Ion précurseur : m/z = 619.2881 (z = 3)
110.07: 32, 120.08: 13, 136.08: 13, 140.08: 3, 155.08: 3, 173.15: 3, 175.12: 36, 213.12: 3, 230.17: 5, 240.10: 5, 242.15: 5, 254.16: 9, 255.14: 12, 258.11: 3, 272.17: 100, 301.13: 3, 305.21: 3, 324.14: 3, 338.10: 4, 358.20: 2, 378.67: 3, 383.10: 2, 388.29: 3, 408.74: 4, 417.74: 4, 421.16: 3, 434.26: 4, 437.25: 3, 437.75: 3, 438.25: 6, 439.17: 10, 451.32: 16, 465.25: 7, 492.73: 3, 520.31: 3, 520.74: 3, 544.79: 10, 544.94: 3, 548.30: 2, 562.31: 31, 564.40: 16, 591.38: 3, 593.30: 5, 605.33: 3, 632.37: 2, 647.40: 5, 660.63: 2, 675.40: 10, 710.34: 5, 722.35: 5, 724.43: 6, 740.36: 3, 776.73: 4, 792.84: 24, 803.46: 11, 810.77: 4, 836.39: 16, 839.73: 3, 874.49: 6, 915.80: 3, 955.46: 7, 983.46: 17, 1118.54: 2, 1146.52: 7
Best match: (+304.21)-C(+57.02)QENFYHWDPR
How sure: 99%
Other contenders: nothing close
Calculated monoisotopic mass: 1854.8432 Da
Error: -0.4 ppm
Cleavages seen: 8 of 10
Source protein: Laminin subunit gamma-3 (LAMC3, Q9Y6N6)
Protein positions: 367-377
Protein's organism: Homo sapiens
Observed mass: 1854.842 Da
Order taken from the database: H7-D9
What each peak is: y1 (175.12); y2 (272.17); y5 (710.34); b1 (465.25); b2 (593.30); b3 (722.35); b4 (836.39); b5 (983.46); b6 (1146.52); b9 2+ (792.84); y2-H2O (254.16); y2-NH3 (255.14); a1 (437.25); a5 (955.46); int(QE-H2O) (240.10); int(QE) (258.11); int(YH) (301.13); int(HW) (324.14); int(HWD) (439.17); H immonium (110.07); F immonium (120.08); Y immonium (136.08); tag ion (305.21)
Further peaks fit a co-eluting peptide: (+304.21)-EQIQAEQC(+57.02)LK(+304.21) [z=3] - y1 (451.32); b2 (562.31); y2 (564.40); b3 (675.40); y3 (724.43); b4 (803.46); b5 (874.49)

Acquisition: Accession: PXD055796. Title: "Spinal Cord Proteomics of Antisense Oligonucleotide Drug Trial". The sample is from Homo sapiens. Sample conditions: run type: fraction series; material: spinal cord tissue; extract: high-pH reversed-phase peptide fraction; fraction: 62. The proteins were cleaved with trypsin. Recorded with HCD fragmentation (instrument: Orbitrap Astral).